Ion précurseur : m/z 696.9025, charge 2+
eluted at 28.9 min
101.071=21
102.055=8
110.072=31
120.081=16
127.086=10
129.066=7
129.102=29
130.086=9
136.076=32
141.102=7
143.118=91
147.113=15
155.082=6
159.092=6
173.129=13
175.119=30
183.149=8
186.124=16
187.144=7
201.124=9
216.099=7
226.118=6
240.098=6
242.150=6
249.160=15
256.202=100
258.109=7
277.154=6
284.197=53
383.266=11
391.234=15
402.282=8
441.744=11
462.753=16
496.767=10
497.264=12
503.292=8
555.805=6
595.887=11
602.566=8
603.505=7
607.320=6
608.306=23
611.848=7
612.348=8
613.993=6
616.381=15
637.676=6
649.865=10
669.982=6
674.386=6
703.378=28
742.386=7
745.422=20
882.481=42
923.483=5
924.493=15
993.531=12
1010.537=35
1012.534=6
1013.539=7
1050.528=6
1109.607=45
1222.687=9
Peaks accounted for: 175.119 y1 +R, 503.292 y4 +NTL, 616.381 y5 +I, 745.422 y6 +E, 882.481 y7 +H, 441.744 y7^2, 1010.537 y8 +Q, 1109.607 y9 +V, 1222.687 y10 +L, 611.848 y10^2, 284.197 b2 +(cam)-LL, 383.266 b3 +V, 496.767 y8-H2O^2, 497.264 y8-NH3^2, 143.118 a1, 256.202 a2, 216.099 int. NT, 101.071 immonium Q, 102.055 immonium E, 110.072 immonium H, 612.348 y10^2 M+1
Best candidate: (cam)-LLVQHEINTLR (medium)
Neutral mass: 1391.790 Da

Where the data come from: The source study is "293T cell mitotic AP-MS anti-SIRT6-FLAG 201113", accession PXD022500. The sample material stems from Homo sapiens. The sample: strain: HEK293T; material: cells; treatment: paclitaxel (mitotic arrest); time: mitosis; medium: DMEM with 10% fetal bovine serum; extract: anti-FLAG immunoprecipitation, in-gel digest. Proteolysis was carried out with trypsin. The peptide ions were fragmented by HCD; the mass spectrometer was Q Exactive HF.